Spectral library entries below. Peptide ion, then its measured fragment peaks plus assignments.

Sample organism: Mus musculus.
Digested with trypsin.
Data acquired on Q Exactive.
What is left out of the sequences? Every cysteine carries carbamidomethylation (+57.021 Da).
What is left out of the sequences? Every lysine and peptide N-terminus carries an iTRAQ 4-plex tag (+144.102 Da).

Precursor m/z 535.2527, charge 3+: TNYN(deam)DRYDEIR
102.055 <61> (imm(E)),
110.071 <373>,
112.087 <92> (imm(R-17)),
120.081 <65>,
133.043 <58>,
136.076 <362> (imm(Y)),
145.108 <590> (intact tag),
158.092 <216> (y1-17),
163.118 <192>,
175.119 <999> (y1),
216.098 <54>,
218.161 <139> (a1),
228.182 <95>,
230.198 <66>,
241.628 <62>,
245.173 <80>,
246.157 <151> (b1),
255.109 <82>,
258.193 <119>,
259.152 <426>,
271.176 <114> (y2-17),
272.171 <176>,
273.167 <336>,
277.146 <101>,
288.203 <684> (y2),
291.215 <988>,
292.177 <68>,
300.113 <455>,
301.200 <58>,
306.159 <69>,
344.241 <219>,
348.236 <168>,
359.203 <56>,
360.201 <112> (b2),
372.236 <760>,
373.257 <55>,
378.246 <86>,
399.235 <52> (y3-18),
402.245 <109>,
404.171 <54>,
404.208 <119>,
404.298 <114>,
405.260 <52>,
417.245 <292> (y3),
417.708 <56> (y6-17(2+)),
420.253 <139>,
422.218 <103>,
422.256 <81>,
426.222 <320> (y6(2+)),
429.269 <130>,
430.241 <62>,
435.200 <56> (internal-DRY),
438.283 <154>,
448.765 <56>,
471.268 <123>,
482.249 <60>,
483.735 <966> (y7(2+)),
495.269 <139> (a3),
496.727 <55>,
502.751 <198>,
503.301 <72>,
507.304 <390>,
518.281 <95>,
523.262 <127> (b3),
525.238 <54>,
527.294 <172>,
532.274 <156> (y4),
541.242 <92>,
550.225 <229> (internal-YN(deam)DR),
553.284 <131>,
564.243 <55> (internal-RYDE),
579.322 <53>,
594.262 <269> (b8(2+)),
609.266 <79>,
613.258 <113>,
638.291 <273> (b4),
644.783 <67>,
651.272 <77>,
658.779 <147> (b9(2+)),
665.266 <143>,
666.354 <115>,
679.267 <252>,
679.801 <72> (y10(2+)),
684.294 <142>,
695.337 <242> (y5),
710.312 <144>,
730.326 <201>,
753.319 <57> (b5),
778.351 <176>,
794.293 <54>,
813.425 <191>,
860.391 <106>,
923.570 <54>,
924.443 <161>,
924.576 <183>,
925.419 <415>,
926.409 <110>,
926.516 <210>,
1043.403 <132>,
1172.451 <66>
Confidence: secure